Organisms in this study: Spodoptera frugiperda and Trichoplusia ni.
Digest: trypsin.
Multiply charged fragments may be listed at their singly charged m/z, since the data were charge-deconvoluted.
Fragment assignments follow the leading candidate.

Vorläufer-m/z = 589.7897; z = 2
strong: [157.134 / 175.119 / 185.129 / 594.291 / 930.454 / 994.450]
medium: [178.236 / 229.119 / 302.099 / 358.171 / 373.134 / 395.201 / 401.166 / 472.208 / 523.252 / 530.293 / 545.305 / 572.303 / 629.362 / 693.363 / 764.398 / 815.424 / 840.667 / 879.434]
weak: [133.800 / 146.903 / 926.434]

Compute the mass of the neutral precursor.
(m/z − 1.00728) × 2 = 1177.565 Da.

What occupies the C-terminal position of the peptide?
Lysine (K)

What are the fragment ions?
ion	m/z
y3 +M[+15.9949]TK	395.201
y4 +Q	523.252
y5 +A	594.291
y6 +V	693.363
y7 +A	764.398
y8 +D	879.434
y9 +D	994.450
b2 +AI	185.129
y5-CH4SO	530.293
y6-CH4SO	629.362
y8-CH4SO	815.424
y9-CH4SO	930.454
a2	157.134
internal ID	229.119
internal DDA	302.099
internal DDAV	401.166

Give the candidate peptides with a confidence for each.
AIDDAVAQM[+15.9949]TK
Estimated confidence: secure

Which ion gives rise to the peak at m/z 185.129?
At m/z 185.129: b2, corresponding to the first 2 residues (AI), charge 1+.

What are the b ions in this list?
b2.